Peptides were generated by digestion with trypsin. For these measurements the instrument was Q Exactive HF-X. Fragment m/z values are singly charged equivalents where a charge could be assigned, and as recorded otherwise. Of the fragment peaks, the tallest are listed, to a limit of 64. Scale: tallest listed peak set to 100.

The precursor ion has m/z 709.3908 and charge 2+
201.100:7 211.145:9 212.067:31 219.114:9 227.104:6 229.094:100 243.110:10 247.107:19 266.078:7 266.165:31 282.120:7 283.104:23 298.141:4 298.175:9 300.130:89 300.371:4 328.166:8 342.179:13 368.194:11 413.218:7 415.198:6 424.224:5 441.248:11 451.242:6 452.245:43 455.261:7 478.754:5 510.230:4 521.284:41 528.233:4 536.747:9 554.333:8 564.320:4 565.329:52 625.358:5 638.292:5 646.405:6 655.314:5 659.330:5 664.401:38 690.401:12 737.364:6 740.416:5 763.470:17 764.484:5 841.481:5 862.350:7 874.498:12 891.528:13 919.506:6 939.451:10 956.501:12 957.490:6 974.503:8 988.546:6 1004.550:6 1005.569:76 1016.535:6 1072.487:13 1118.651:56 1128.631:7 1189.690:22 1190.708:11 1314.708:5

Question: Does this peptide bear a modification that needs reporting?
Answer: Affirmative: a SILAC label on K12.

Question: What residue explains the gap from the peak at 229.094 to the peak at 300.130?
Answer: Measured gap 71.036 versus residue mass 71.037: a match to alanine (A).

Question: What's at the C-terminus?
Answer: K (lysine).

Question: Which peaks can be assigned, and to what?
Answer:
ion	m/z
y2	266.165
y3	452.245
y4	565.329
y5	664.401
y6	763.470
y7	891.528
y8	1005.569
y9	1118.651
y10	1189.690
b2	229.094
b3	300.130
b4	413.218
b6	655.314
y7-NH3	874.498
y8-NH3	988.546
b2-NH3	212.067
b3-H2O	282.120
b3-NH3	283.104
b5-NH3	510.230
b6-NH3	638.292
b7-NH3	737.364
a2	201.100
int NQ	243.110
int NQV	342.179
int LWD	415.198
int NQVV	441.248
int LNQV	455.261
y6 13C	764.484
y10 13C	1190.708

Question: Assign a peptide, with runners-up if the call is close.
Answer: NNALNQVVLWDK[Label:2H(4)] [high]

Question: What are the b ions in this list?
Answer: b2, b3, b4 and b6.